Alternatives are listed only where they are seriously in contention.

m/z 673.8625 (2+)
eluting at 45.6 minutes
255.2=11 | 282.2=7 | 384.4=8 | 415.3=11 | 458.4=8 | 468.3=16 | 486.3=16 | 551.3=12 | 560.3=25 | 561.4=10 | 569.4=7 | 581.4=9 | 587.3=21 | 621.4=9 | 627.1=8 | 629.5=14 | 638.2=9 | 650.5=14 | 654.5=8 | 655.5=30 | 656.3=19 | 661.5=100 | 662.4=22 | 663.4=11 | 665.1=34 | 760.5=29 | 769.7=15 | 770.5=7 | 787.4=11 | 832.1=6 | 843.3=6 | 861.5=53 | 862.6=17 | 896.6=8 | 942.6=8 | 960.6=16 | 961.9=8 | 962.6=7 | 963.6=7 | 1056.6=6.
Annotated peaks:
560.3 → y6
661.5 → y7
760.5 → y8
861.5 → y9
960.6 → y10
486.3 → b5
587.3 → b6
787.4 → b8
1056.6 → b11
942.6 → y10-H2O
468.3 → b5-H2O
569.4 → b6-H2O
458.4 → a5
665.1 → p-H2O++
561.4 → y6 13C
662.4 → y7 13C
862.6 → y9 13C
Call: GESIVTVTPTASGK [90%]
Precursor error: +1.1 ppm | Matched intensity: 62% | Cleavages seen: 6 of 13 | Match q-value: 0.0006 | Protein's organism: Bacillus subtilis | Observed mass: 1345.710 Da | Order taken from the database: G1-I4, P9-A11, S12-K14

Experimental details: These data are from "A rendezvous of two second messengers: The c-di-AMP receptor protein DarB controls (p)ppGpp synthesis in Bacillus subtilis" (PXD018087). Organism: Bacillus subtilis subsp. subtilis str. 168. The peptides come from proteins digested with trypsin. Fragmentation used: CID. MS2 resolution: low (0.5 m/z tolerance).